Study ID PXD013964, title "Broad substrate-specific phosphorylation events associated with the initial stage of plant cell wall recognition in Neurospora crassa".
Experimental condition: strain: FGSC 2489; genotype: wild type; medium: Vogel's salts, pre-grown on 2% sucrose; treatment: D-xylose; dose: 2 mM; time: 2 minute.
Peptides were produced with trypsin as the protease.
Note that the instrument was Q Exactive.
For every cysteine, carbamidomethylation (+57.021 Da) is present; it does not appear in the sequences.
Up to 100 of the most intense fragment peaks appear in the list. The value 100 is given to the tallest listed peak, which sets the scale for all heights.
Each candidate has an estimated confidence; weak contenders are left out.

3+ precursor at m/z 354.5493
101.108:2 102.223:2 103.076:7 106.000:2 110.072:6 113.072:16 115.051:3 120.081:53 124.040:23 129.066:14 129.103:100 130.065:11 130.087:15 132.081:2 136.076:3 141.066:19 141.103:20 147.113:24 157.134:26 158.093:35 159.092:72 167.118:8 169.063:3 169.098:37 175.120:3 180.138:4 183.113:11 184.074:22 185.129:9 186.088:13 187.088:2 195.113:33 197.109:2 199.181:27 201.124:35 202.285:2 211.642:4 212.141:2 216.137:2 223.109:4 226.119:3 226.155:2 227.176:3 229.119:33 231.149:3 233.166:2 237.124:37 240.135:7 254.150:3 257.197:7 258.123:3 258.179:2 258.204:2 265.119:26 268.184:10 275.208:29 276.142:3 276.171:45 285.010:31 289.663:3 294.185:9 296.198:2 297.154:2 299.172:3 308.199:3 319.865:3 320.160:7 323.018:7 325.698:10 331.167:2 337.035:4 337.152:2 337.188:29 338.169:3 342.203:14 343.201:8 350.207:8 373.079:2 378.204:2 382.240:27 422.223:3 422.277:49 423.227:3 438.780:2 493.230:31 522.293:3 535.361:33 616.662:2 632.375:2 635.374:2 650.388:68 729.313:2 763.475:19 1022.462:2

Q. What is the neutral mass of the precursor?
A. 1060.626 Da, obtained as 3 × (m/z − 1.00728).

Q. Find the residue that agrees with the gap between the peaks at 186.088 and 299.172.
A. A difference of 113.084 is observed; it matches leucine or isoleucine (L/I), residue mass 113.084.

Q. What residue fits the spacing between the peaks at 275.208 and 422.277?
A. Observed 147.069, residue mass 147.068, matched to phenylalanine (F).

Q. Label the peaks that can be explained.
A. 147.113: y1 +K | 275.208: y2 +K | 422.277: y3 +F | 211.642: y3^2 | 535.361: y4 +I | 268.184: y4^2 | 650.388: y5 +D | 325.698: y5^2 | 763.475: y6 +L | 382.240: y6^2 | 438.780: y7^2 +L | 186.088: b2 +NA | 299.172: b3 +L | 129.103: y1-H2O | 130.087: y1-NH3 | 257.197: y2-H2O | 258.179: y2-NH3 | 632.375: y5-H2O | 169.063: b2-NH3 | 158.093: a2 | 342.203: internal LLD | 101.108: imm. K | 120.081: imm. F | 212.141: y3^2+i

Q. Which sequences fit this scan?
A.
1. NALLDIFKK: secure

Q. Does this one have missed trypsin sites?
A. Number missed: 1, directly after K8.

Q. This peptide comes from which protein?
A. Nudix hydrolase domain-containing protein (NCU07889, Q7SB05), residues 612 to 620.

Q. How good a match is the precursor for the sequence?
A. Error in ppm: -1.9 (calculated m/z 354.5500).